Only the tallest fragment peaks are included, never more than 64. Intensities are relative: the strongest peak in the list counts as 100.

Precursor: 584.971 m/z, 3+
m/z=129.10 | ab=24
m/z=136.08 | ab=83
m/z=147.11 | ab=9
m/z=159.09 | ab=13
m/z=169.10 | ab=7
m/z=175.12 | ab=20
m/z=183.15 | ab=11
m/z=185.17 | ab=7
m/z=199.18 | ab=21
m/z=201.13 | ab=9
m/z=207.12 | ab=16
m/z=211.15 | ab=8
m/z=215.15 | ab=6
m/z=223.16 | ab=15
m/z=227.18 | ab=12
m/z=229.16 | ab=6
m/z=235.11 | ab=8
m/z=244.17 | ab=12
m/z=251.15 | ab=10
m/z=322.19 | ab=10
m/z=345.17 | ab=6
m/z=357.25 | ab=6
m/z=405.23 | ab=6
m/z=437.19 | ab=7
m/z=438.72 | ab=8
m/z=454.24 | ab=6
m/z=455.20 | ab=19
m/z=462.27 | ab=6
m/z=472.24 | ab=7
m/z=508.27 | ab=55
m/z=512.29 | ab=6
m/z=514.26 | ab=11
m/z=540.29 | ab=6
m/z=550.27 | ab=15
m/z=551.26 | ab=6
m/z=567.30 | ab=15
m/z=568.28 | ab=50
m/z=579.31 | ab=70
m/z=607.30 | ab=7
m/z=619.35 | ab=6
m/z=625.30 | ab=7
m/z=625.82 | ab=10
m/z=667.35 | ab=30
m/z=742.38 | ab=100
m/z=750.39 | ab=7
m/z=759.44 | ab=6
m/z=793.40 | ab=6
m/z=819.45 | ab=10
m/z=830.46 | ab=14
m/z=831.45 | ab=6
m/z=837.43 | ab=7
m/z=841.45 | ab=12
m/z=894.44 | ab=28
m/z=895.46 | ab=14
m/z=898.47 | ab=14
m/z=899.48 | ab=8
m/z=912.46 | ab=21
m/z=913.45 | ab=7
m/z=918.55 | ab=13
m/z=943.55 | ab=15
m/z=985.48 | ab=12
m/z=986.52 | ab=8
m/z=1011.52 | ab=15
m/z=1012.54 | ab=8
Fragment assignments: 175.12 = y1, 322.19 = y2, 508.27 = y3, 579.31 = y4, 742.38 = y5, 841.45 = y6, 898.47 = y7, 455.20 = b4, 568.28 = b5, 667.35 = b6, 912.46 = b9, 1011.52 = b10, 437.19 = b4-H2O, 550.27 = b5-H2O, 750.39 = b7-H2O, 837.43 = b8-H2O, 894.44 = b9-H2O, 201.13 = internal VT, 207.12 = internal YA-CO, 235.11 = internal YA, 136.08 = imm(Y), 159.09 = imm(W)
Best candidate: DTHTLVTSGVYAWFR
Probability: 99%
Molecular formula: C81H117N21O23
Calculated mass: 1751.8631 Da
Share of listed intensity explained: 61%
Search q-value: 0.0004
Protein: Protein-S-isoprenylcysteine O-methyltransferase (ICMT, O60725)
Observed mass: 1751.891 Da
Cleavage: one end was not made by the enzyme
Order not fixed by the main ion series: D1-T4, T7-S8

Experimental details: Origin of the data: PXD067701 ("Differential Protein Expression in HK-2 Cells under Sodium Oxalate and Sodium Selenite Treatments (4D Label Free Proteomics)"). Source organism: Homo sapiens. Sample conditions: strain: HK-2; material: cells. Digestion: trypsin. How were the spectra acquired? On Q Exactive, using HCD.